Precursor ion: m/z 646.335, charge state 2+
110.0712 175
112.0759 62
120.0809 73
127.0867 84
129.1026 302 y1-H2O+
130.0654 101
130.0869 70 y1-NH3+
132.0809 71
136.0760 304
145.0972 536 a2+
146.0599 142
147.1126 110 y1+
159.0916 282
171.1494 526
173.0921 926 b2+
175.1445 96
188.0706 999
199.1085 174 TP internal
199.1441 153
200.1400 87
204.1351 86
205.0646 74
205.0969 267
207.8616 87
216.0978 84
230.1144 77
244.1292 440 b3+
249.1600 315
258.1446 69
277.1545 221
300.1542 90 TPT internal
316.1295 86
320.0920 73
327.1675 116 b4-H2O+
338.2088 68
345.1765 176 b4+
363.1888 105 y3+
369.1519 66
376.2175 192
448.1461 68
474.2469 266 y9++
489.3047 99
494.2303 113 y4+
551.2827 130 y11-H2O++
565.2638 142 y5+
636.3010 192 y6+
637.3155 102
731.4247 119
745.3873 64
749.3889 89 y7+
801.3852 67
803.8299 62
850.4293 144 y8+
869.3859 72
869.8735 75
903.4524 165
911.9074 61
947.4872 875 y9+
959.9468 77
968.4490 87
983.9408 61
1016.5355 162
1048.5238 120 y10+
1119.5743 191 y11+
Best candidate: TAATPTLAAMTDK
How sure: 0.99
Modifications: none
Elemental formula: C54H94N14O20S
Theoretical neutral mass: 1290.6490 Da
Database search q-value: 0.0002

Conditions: The digest was prepared with trypsin. Note that the data were acquired on Q Exactive with HCD fragmentation.